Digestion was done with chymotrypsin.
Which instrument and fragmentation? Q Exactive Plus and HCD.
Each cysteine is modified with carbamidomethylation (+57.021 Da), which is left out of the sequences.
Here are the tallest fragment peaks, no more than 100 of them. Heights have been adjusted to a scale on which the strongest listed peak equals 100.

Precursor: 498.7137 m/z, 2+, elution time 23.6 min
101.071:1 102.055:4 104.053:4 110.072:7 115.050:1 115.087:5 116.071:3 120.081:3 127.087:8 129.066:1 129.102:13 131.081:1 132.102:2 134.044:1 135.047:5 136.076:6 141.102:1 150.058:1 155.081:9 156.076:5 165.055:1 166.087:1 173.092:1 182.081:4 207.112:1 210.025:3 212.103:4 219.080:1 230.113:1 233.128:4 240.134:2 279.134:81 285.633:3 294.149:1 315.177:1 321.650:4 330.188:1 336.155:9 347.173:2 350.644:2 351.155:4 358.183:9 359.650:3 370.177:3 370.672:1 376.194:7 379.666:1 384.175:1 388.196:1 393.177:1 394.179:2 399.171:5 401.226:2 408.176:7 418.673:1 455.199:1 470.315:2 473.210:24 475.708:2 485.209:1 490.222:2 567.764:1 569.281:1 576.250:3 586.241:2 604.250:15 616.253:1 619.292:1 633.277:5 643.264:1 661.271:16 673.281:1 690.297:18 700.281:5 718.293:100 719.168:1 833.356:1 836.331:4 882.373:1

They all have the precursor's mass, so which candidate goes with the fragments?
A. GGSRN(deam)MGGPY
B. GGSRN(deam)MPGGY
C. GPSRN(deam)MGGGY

Candidate A. How many b and y ions match? 13 for A, 10 for B and 5 for C.

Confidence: 0.99
Ion assignments: {"b8": 718.29, "y2": 279.13, "b5": 473.21, "a8": 690.30, "b7": 661.27, "b6": 604.25, "internal-GP": 155.08, "b4": 358.18, "y3": 336.16, "internal-GP-CO": 127.09, "b9(2+)": 408.18, "immonium Y": 136.08, "b9-H2O(2+)": 399.17, "b8-H2O": 700.28, "a7": 633.28, "immonium M": 104.05, "y1": 182.08, "internal-GGP": 212.10, "b8(2+)": 359.65, "b6-H2O": 586.24, "b8-H2O(2+)": 350.64, "y4": 393.18, "b2": 115.05, "b7-H2O": 643.26, "b5-H2O": 455.20, "a4": 330.19, "y8": 882.37}